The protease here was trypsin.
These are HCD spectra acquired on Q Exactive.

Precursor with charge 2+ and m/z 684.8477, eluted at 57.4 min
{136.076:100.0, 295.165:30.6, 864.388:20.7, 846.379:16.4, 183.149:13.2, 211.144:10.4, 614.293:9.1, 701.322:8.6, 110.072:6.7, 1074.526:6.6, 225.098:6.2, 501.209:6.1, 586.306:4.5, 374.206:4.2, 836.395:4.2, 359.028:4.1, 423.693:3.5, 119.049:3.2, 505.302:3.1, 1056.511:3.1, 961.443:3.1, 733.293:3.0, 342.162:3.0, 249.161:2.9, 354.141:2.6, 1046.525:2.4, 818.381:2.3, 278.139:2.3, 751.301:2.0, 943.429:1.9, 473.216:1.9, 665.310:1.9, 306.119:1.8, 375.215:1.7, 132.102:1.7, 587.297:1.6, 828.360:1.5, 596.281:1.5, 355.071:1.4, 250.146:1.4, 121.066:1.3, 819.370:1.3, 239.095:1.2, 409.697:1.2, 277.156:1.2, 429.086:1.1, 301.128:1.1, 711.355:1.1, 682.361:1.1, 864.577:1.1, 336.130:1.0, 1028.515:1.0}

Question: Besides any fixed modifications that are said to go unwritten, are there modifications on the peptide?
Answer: None to report.

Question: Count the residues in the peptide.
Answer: 11 residues.

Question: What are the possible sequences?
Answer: HSEFISYPIYL (prob. 99%)

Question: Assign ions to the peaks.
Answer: 110.07: imm H, 132.10: y1, 136.08: imm Y, 183.15: internal PI-28, 211.14: internal PI, 225.10: b2, 277.16: y2-18, 295.17: y2, 336.13: b3-18, 342.16: b6-18^2, 354.14: b3, 374.21: internal YPI, 423.69: b7-18^2, 473.22: a4, 501.21: b4, 505.30: y4, 596.28: b5-18, 614.29: b5, 701.32: b6, 836.40: a7, 846.38: b7-18, 864.39: b7, 943.43: b8-18, 961.44: b8, 1046.53: a9, 1056.51: b9-18, 1074.53: b9

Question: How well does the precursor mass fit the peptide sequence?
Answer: Error in ppm: +3.4 (calculated m/z 684.8454).